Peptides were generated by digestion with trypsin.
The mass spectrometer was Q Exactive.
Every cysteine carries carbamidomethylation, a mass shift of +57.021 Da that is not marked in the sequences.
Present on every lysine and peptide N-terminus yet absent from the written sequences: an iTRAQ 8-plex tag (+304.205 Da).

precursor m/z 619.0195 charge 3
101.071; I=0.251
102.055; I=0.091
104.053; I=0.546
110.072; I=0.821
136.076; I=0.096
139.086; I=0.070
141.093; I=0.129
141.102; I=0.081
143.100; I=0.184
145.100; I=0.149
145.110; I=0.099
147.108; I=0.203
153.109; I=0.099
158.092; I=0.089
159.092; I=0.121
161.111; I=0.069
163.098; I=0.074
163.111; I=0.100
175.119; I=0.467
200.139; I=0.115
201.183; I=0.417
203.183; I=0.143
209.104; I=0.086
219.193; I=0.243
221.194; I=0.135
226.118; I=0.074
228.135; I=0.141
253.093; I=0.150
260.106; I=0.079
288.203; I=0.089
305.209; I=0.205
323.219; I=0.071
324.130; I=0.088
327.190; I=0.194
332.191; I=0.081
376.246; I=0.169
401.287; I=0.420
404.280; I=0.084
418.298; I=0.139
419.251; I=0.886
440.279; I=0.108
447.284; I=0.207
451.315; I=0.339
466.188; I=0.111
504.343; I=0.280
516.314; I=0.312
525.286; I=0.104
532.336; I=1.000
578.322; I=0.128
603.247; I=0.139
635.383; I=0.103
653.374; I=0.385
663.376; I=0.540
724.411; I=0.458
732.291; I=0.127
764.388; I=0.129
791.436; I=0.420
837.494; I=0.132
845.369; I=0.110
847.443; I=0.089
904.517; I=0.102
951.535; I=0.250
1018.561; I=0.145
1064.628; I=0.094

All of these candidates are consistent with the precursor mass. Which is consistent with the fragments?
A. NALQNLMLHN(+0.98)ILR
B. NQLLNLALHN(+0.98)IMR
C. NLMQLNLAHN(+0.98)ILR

Answer: C
How many b and y ions match? 7 for A, 2 for B and 16 for C.

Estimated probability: 99%
Annotated peaks: 175.119 (y1); 288.203 (y2); 401.287 (y3); 516.314 (y4); 653.374 (y5); 327.190 (y5 2+); 724.411 (y6); 837.494 (y7); 951.535 (y8); 1064.628 (y9); 419.251 (b1); 532.336 (b2); 663.376 (b3); 791.436 (b4); 904.517 (b5); 1018.561 (b6); 158.092 (y1-NH3); 504.343 (a2); 635.383 (a3); 200.139 (int LN-CO); 209.104 (int AH); 228.135 (int LN); 253.093 (int HN(+0.98)); 260.106 (int MQ); 324.130 (int AHN(+0.98)); 101.071 (Imm-Q); 104.053 (Imm-M); 110.072 (Imm-H)